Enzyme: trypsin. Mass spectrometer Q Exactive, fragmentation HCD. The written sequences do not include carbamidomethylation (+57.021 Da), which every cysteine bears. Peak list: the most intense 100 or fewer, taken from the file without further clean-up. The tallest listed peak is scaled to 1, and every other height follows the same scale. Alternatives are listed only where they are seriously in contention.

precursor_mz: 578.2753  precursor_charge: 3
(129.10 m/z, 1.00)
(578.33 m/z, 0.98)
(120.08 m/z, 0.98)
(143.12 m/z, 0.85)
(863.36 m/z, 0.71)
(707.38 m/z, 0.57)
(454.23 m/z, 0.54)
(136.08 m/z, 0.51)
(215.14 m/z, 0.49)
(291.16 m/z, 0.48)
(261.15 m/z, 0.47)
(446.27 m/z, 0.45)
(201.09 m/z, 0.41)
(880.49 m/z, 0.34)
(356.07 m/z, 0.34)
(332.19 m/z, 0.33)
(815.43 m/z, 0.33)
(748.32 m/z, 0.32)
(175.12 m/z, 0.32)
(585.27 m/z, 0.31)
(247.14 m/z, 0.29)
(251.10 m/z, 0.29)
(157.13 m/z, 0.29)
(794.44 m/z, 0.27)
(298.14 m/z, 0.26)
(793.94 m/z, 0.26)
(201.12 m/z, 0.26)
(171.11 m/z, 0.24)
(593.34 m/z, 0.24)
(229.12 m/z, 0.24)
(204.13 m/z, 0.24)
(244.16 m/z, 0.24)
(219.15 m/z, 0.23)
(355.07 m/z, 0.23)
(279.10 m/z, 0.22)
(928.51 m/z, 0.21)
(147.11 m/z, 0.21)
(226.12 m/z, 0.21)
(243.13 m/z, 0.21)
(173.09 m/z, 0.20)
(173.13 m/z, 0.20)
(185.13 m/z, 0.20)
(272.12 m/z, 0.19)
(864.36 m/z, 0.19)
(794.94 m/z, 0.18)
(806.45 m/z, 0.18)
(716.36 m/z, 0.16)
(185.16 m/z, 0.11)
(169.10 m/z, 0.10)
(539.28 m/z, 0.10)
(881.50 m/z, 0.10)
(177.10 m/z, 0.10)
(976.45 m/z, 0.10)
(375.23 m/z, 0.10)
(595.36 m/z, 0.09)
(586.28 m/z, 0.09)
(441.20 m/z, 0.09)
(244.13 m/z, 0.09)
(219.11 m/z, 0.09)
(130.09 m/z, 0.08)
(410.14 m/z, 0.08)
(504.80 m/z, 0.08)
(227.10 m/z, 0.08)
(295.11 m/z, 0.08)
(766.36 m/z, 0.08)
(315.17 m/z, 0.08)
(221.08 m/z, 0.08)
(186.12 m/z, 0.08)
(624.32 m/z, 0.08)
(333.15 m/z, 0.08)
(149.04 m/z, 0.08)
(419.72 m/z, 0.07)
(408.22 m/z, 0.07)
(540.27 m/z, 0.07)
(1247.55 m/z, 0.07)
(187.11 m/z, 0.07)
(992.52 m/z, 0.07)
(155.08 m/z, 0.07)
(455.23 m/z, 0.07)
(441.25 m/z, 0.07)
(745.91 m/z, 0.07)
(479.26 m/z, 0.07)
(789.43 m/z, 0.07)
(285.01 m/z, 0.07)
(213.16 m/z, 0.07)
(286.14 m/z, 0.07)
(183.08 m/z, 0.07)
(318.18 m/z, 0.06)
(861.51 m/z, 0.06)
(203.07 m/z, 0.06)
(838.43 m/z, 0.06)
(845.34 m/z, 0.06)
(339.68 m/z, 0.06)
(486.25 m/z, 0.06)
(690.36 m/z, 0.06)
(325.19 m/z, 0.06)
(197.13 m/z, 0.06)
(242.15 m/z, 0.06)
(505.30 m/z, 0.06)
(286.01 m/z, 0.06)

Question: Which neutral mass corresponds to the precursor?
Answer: Take the m/z, subtract 1.00728, multiply what remains by 3, and you get 1731.804 Da.

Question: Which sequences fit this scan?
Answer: GLDSIAEAIDYMYSGK
Est. probability: 99%
Next best: none

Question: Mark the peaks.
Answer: 129.10 y1-H2O, 130.09 y1-NH3, 136.08 immonium Y, 143.12 a2, 147.11 y1, 171.11 b2, 186.12 y2-H2O, 187.11 y2-NH3, 204.13 y2, 272.12 AEA internal, 286.14 b3, 291.16 y3, 410.14 DYM internal, 454.23 y4, 455.23 y4 isotope, 486.25 b5, 539.28 b6-H2O, 585.27 y5, 748.32 y6, 845.34 y7-H2O, 863.36 y7, 864.36 y7 isotope, 976.45 y8, 1247.55 y11